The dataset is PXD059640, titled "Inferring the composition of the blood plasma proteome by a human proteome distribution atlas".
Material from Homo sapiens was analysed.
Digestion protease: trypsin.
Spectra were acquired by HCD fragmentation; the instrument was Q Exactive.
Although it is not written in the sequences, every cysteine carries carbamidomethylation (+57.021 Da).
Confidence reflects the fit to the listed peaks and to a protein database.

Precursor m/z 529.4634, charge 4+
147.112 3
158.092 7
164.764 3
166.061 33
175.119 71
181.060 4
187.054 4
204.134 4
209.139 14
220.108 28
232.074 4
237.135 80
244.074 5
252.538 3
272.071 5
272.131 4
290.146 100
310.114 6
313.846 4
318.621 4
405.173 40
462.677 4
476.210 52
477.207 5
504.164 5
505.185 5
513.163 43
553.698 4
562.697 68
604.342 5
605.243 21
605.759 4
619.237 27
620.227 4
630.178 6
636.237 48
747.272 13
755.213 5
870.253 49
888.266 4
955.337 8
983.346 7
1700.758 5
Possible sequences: {"VHT(+27.99)ECCHGDLLECADDR": "leaning"}
Observed mass: 2113.824 Da
Explained peaks:
| m/z | ion |
|---|---|
| 158.092 | y1-NH3 |
| 175.119 | y1 |
| 209.139 | a2 |
| 232.074 | CA internal |
| 237.135 | b2 |
| 290.146 | y2 |
| 310.114 | y5-NH3^2 |
| 318.621 | y5^2 |
| 405.173 | y3 |
| 476.210 | y4 |
| 477.207 | b4-H2O |
| 505.185 | b8^2 |
| 562.697 | b9^2 |
| 619.237 | b10^2 |
| 636.237 | y5 |
| 747.272 | y6-H2O |